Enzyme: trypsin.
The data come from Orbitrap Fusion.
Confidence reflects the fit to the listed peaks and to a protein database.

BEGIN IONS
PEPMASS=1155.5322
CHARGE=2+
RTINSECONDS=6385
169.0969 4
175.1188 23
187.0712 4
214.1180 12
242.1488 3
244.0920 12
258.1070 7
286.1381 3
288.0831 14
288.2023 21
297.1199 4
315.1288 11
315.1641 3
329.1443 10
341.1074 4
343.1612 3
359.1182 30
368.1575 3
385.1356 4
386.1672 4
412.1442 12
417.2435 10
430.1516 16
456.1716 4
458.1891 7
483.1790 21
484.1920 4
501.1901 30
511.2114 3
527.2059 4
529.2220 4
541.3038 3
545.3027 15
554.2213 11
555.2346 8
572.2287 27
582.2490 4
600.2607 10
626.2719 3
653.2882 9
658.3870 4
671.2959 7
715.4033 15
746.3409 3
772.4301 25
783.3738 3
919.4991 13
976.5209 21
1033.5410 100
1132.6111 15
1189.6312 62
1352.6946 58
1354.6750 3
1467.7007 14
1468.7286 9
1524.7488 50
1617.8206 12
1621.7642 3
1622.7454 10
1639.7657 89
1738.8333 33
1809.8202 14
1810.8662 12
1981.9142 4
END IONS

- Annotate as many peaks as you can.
  y1+ +R at 175.1188; y2+ +L at 288.2023; y3+ +E at 417.2435; y4+ +Q at 545.3027; y5+ +L at 658.3870; y6+ +G at 715.4033; y7+ +G at 772.4301; y8+ +F at 919.4991; y9+ +G at 976.5209; y10+ +G at 1033.5410; y11+ +V at 1132.6111; y12+ +G at 1189.6312; y13+ +Y at 1352.6946; y15+ +GD at 1524.7488; y16+ +D at 1639.7657; y17+ +V at 1738.8333; y20+ +GDA at 1981.9142; b3+ +AAA at 214.1180; b4+ +D at 329.1443; b5+ +G at 386.1672; b6+ +D at 501.1901; b7+ +A at 572.2287; b8+ +V at 671.2959; y16-H2O+ at 1621.7642; y16-NH3+ at 1622.7454; b5-H2O+ at 368.1575; b6-H2O+ at 483.1790; b7-H2O+ at 554.2213; b8-H2O+ at 653.2882; AD internal at 187.0712; LQ internal at 242.1488; ADG internal at 244.0920; QE internal at 258.1070; DAV internal at 286.1381; DGD internal at 288.0831; AADG internal at 315.1288; GDAV internal at 343.1612; ADGD internal at 359.1182

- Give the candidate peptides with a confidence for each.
  AAADGDAVDGDYGVGGFGGLQELR
Reliability: confident, 99%